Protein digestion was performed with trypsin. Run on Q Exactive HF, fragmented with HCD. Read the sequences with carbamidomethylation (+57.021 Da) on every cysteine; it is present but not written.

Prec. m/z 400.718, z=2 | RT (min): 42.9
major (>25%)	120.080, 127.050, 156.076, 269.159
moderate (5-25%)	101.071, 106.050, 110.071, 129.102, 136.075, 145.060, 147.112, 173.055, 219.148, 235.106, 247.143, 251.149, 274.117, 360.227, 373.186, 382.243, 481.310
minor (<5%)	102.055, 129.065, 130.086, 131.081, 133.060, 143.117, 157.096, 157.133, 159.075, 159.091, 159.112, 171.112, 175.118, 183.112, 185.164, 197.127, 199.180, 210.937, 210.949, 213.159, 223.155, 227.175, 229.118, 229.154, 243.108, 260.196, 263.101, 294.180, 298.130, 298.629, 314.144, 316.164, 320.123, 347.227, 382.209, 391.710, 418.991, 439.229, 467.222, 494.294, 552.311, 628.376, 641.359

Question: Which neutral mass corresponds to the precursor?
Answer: 799.421 Da. Working: subtract the proton mass 1.00728 from the m/z, then multiply by 2.

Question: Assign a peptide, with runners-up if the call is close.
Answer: GDFVILH
P(correct): 95%

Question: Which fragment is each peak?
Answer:
imm(H) 110.071
imm(F) 120.080
a2 145.060
y1 156.076
b2 173.055
int VI-CO 185.164
int IL-CO 199.180
int VI 213.159
int FV-CO 219.148
int IL 227.175
int DF-CO 235.106
int FV 247.143
y2-H2O 251.149
int DF 263.101
y2 269.159
b3 320.123
int FVI 360.227
y3 382.243
precursor-H2O 2+ 391.710
y4 481.310
y5 628.376

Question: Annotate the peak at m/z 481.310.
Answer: At m/z 481.310: y4, corresponding to the last 4 residues (VILH), charge 1+.

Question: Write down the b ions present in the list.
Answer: b2 and b3.